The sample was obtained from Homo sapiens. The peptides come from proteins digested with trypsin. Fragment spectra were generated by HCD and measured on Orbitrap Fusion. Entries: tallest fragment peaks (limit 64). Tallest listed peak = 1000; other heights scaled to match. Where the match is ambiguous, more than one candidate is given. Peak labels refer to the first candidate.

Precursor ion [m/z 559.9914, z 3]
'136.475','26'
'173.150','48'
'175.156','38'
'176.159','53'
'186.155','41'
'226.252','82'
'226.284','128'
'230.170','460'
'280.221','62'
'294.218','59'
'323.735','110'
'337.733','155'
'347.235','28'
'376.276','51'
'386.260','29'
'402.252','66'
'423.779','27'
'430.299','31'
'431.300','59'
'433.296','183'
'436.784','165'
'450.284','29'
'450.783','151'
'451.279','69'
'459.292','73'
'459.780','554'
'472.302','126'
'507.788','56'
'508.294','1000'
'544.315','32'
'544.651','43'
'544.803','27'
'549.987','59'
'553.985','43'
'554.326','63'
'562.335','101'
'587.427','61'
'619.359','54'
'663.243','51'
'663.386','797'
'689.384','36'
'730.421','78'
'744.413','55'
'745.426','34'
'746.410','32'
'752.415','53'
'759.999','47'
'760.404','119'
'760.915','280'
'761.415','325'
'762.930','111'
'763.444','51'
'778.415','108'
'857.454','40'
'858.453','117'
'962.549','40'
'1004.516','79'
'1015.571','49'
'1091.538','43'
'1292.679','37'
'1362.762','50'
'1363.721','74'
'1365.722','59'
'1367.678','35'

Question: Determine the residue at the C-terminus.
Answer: K, that is, lysine.

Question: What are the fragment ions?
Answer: 376.276 y1 +K(tmt), 433.296 y2 +G, 562.335 y3 +E, 663.386 y4 +T, 778.415 y5 +N(deam), 1004.516 y7 +PE, 1091.538 y8 +S, 587.427 b1 +(tmt)-K(tmt), 294.218 b1++, 337.733 b2++ +S, 386.260 b3++ +P, 450.783 b4++ +E, 1015.571 b5 +N(deam), 508.294 b5++, 760.404 y5-H2O, 553.985 precursor-H2O+++, 230.170 whole tag

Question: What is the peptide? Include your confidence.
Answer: {"(tmt)-K(tmt)SPEN(deam)TEGK(tmt)": 0.99}

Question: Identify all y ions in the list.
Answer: y1, y2, y3, y4, y5, y7 and y8.

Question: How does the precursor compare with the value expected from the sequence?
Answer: From the calculated m/z, 559.9924, an error of -1.8 ppm follows.

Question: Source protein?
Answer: High mobility group nucleosome-binding domain-containing protein 3 (HMGN3, Q15651), residues 5 to 13.